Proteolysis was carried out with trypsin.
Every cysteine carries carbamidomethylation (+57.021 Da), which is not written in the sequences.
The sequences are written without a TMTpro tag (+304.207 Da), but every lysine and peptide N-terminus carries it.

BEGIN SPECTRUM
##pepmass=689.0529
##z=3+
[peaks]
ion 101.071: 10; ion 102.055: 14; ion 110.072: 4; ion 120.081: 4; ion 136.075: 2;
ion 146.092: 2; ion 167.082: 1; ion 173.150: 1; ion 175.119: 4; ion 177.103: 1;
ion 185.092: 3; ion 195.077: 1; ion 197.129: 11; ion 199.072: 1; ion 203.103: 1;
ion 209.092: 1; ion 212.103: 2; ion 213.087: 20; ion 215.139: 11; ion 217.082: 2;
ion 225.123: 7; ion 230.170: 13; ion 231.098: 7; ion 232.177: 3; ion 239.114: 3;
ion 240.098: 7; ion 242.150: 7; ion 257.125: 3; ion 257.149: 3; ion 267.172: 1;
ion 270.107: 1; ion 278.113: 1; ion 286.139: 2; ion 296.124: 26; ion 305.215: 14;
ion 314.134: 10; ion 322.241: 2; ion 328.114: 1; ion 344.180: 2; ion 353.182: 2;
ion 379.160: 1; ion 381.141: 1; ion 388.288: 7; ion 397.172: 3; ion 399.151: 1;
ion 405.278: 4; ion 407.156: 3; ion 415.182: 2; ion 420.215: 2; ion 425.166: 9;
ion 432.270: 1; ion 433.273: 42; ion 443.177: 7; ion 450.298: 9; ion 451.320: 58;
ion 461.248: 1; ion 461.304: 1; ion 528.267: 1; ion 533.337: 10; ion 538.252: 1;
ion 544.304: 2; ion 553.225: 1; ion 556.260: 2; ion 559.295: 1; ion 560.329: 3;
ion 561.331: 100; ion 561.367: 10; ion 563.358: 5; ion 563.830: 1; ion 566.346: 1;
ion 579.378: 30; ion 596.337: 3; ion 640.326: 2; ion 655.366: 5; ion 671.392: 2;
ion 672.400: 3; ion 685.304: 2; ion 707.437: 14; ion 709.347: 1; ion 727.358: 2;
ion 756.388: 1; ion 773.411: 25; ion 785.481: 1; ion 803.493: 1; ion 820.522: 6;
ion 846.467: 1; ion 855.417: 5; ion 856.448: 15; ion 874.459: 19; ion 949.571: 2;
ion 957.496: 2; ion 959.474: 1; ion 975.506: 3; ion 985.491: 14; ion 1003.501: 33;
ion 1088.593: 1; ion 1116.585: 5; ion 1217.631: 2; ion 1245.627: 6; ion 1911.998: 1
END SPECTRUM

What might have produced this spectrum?
QQPDTELEIQQK, probability 0.99

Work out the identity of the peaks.
- 561.331: b2
- 451.320: y1
- 433.273: b1
- 1003.501: b6
- 579.378: y2
- 296.124: int PDT-H2O
- 773.411: b4
- 213.087: int PD
- 874.459: b5
- 856.448: b5-H2O
- 985.491: b6-H2O
- 707.437: y3
- 102.055: Imm-E
- 305.215: whole tag
- 533.337: a2
- 314.134: int PDT
- 101.071: Imm-Q
- 561.367: y2-H2O
- 231.098: int TE
- 242.150: int IQ
- 443.177: int PDTE
- 820.522: y4
- 1245.627: b8
- 1116.585: b7
- 405.278: a1
- 975.506: a6
- 257.125: int QQ
- 185.092: int PD-CO
- 556.260: int PDTEL
- 544.304: b2-NH3
- 344.180: int TEL
- 949.571: y5
- 685.304: int PDTELE
- 217.082: int DT
- 1217.631: a8
- 1088.593: a7
- 203.103: int TE-CO
- 199.072: int DT-H2O
- 756.388: b4-NH3
- 846.467: a5
- 803.493: y4-NH3

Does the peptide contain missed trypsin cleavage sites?
The peptide contains none.

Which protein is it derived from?
Isoleucine--tRNA ligase, mitochondrial (IARS2, Q9NSE4), residues 79 to 90.

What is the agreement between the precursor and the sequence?
We calculate m/z 689.0522, so the error is +1.0 ppm.